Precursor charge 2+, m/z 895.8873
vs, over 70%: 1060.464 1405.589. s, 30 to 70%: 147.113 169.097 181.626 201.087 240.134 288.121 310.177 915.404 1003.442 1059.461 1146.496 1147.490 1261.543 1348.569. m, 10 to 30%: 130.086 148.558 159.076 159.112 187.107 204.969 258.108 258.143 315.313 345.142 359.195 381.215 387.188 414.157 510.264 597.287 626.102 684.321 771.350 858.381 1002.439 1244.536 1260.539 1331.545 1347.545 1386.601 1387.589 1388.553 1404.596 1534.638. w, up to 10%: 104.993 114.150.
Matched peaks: 130.086 y1-NH3, 147.113 y1, 159.076 int. SA, 159.112 a2, 169.097 b2-H2O, 187.107 b2, 201.087 int. AE, 240.134 b3-H2O, 258.108 int. AEG, 258.143 b3, 288.121 int. SAE, 310.177 y2, 345.142 int. SAEG, 359.195 a4, 381.215 y3, 387.188 b4, 510.264 y4, 597.287 y5, 684.321 y6, 771.350 y7, 858.381 y8, 915.404 y9, 1002.439 y10, 1059.461 y11, 1146.496 y12, 1147.490 y12 iso1, 1260.539 y13, 1347.545 y14, 1386.601 y15-H2O, 1404.596 y15
Best match: VSAEGSNSGSGSSSSEAYK
Conf.: 0.99
Modified residues: none; Molecular formula: C70H111N21O34; Calculated mass: 1789.7602 Da; Share of listed intensity explained: 61%; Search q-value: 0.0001; Order not shown by the fragments: V1-S2

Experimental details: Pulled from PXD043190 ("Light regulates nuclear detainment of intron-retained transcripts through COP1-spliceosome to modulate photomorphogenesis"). Taxon: Arabidopsis thaliana. Experimental condition: genotype: DCS1 overexpression (YFP tag); treatment: immunoprecipitation bait DCS1 (YFP tag). The digestion used trypsin. Tandem mass spectra were obtained on Orbitrap Fusion by means of HCD fragmentation.